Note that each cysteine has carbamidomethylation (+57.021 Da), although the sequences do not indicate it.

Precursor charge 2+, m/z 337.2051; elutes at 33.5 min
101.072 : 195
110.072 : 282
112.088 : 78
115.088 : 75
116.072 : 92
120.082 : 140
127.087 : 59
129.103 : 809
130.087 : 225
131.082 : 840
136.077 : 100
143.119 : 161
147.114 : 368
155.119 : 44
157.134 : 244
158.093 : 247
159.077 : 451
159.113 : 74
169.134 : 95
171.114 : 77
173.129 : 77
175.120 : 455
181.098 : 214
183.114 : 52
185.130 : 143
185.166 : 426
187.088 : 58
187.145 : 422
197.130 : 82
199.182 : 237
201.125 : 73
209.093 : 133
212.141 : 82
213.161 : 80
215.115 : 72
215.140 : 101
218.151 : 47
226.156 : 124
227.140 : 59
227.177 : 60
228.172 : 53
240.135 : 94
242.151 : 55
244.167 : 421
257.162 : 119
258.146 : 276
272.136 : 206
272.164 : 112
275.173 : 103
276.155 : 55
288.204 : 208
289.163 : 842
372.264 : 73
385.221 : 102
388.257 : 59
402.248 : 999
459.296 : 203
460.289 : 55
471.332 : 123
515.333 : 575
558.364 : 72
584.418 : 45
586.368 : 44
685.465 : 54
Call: SALLGGR
Certainty: 0.65
Also possible: SALIGGR (prob. 0.30)
These differ only by I and L, which have the same mass.
Peak identities under the best match: 175.120 (y1+) | 289.163 (y3+) | 402.248 (y4+) | 515.333 (y5+) | 586.368 (y6+) | 159.077 (b2+) | 272.164 (b3+) | 158.093 (y1-NH3+) | 215.115 (y2-NH3+) | 272.136 (y3-NH3+) | 385.221 (y4-NH3+) | 131.082 (a2+) | 244.167 (a3+) | 143.119 (int LG-CO) | 157.134 (int AL-CO) | 171.114 (int LG) | 185.130 (int AL) | 199.182 (int LL-CO) | 227.177 (int LL) | 112.088 (imm R-NH3)

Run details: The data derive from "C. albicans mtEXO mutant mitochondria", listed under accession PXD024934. Source species: Candida albicans. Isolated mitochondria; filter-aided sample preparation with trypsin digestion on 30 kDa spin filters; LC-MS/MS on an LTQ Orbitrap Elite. Sample details: material: isolated mitochondria; extract: FASP trypsin digest. Enzyme used for proteolysis: trypsin. The mass spectrometer used was LTQ Orbitrap Elite, with HCD as the fragmentation method.